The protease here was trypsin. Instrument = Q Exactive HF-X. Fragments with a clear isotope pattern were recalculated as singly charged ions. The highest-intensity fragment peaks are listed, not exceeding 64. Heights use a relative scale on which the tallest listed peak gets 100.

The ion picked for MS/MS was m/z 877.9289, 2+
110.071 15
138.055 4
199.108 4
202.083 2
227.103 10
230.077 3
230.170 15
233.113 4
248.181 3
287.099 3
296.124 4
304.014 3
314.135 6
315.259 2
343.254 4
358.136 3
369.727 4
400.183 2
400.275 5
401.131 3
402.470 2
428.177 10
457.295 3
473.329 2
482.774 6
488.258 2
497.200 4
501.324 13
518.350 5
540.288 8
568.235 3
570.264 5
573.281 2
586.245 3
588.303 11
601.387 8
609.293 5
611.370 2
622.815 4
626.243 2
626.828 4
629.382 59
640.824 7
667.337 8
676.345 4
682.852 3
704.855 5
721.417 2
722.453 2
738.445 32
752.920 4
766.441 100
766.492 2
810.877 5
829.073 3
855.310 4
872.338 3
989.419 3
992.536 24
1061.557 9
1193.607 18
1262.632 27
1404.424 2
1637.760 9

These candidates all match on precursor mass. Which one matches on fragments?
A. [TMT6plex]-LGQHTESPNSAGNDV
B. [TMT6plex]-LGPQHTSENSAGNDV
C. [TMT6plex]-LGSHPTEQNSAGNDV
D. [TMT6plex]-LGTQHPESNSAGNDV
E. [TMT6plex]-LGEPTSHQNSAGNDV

Choice D ([TMT6plex]-LGTQHPESNSAGNDV). Matched ions (b and y): 11 for A, 9 for B, 10 for C, 14 for D and 9 for E.

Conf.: 0.99
Identified fragments: 110.07 (imm. H); 199.11 (int PE-CO); 202.08 (int SN); 227.10 (int PE); 230.08 (int ND); 230.17 (whole tag); 233.11 (y2+); 287.10 (int GND); 296.12 (int PES-H2O); 314.14 (int PES); 315.26 (a1+); 343.25 (b1+); 358.14 (int AGND); 400.28 (b2+); 428.18 (int PESN); 473.33 (a3+); 488.26 (b7-NH3++); 501.32 (b3+); 540.29 (b8++); 586.25 (int PESNSA); 588.30 (b9-H2O++); 601.39 (a4+); 611.37 (b4-H2O+); 629.38 (b4+); 640.82 (b10++); 667.34 (b11-H2O++); 676.35 (b11++); 704.86 (b12++); 738.45 (a5+); 766.44 (b5+); 810.88 (b14-NH3++); 989.42 (y10+); 992.54 (b7+); 1061.56 (b8-H2O+); 1193.61 (b9+); 1262.63 (b10-H2O+); 1637.76 (b14+)